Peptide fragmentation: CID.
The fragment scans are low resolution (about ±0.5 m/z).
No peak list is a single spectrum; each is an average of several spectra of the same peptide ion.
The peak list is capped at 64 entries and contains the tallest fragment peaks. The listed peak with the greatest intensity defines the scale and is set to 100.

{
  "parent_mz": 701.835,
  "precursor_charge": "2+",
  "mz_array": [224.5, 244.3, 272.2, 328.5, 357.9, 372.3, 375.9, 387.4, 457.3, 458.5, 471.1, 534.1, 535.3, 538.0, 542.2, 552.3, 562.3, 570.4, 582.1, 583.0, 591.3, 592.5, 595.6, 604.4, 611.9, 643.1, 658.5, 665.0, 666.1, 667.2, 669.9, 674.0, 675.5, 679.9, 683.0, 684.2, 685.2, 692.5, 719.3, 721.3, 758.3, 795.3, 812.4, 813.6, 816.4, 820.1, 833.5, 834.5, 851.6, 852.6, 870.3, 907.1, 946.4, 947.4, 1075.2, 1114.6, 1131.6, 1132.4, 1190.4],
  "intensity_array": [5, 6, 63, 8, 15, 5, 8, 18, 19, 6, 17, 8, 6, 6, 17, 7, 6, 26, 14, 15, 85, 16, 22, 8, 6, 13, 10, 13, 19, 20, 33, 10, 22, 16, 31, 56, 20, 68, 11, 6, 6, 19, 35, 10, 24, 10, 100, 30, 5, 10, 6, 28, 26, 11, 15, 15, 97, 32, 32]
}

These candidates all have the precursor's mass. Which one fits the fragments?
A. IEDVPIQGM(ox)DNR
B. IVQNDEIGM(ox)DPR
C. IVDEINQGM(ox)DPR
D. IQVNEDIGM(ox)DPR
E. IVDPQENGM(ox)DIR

Candidate C: IVDEINQGM(ox)DPR. In terms of matched b and y ions, the counts are 7 for A, 10 for B, 17 for C, 6 for D and 6 for E.

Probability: 0.99
Peak annotations:
ion	m/z
y(7)	833.5
b(10)	1131.6
y(5)	591.3
p-H2O^2+	692.5
y(2)	272.2
b(6)	684.2
b(7)	812.4
y(10)	1190.4
b(10) M+1	1132.4
y(7) M+1	834.5
y(8)	946.4
b(5)	570.4
y(7)-NH3	816.4
b(6) M+1	685.2
b(4)	457.3
b(7)-NH3	795.3
y(3)	387.4
b(10)-NH3	1114.6
y(6)	719.3
y(8) M+1	947.4
b(7) M+1	813.6
b(8)-NH3	852.6
y(4)	534.1
b(5)-H2O	552.3
b(8)-H2O	851.6